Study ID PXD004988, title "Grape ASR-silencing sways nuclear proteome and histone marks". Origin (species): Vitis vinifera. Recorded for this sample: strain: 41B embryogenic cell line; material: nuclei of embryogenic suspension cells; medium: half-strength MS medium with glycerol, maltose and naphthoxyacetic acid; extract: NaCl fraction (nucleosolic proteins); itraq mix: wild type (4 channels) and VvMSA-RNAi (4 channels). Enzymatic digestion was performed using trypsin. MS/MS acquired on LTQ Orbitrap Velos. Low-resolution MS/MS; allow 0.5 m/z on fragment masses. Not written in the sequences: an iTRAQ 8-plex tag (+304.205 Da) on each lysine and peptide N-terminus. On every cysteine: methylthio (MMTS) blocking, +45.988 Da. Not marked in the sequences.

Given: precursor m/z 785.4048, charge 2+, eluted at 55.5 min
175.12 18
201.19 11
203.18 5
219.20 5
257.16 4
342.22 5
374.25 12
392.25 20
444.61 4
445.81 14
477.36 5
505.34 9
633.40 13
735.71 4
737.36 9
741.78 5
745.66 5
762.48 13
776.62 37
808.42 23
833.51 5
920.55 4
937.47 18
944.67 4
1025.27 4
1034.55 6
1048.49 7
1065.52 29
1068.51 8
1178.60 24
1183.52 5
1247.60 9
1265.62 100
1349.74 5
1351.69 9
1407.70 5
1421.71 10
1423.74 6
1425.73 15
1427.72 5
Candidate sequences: {"SIQEASNCIVR": "99%"}
PTMs: only the fixed ones
Formula: C57[13C]7H112N19[15N]O21S2
Precursor mass error: -0.4 ppm
Bonds covered: 9 of 10
Order taken from the database: I9-V10
Peak labels:
- y1, 175.12
- y2-NH3, 257.16
- b1, 392.25
- a2, 477.36
- b2, 505.34
- b3, 633.40
- y6, 737.36
- b4, 762.48
- parent-H2O++, 776.62
- y7, 808.42
- b5, 833.51
- b6, 920.55
- y8, 937.47
- b7, 1034.55
- y9-NH3, 1048.49
- y9, 1065.52
- y10, 1178.60
- b8, 1183.52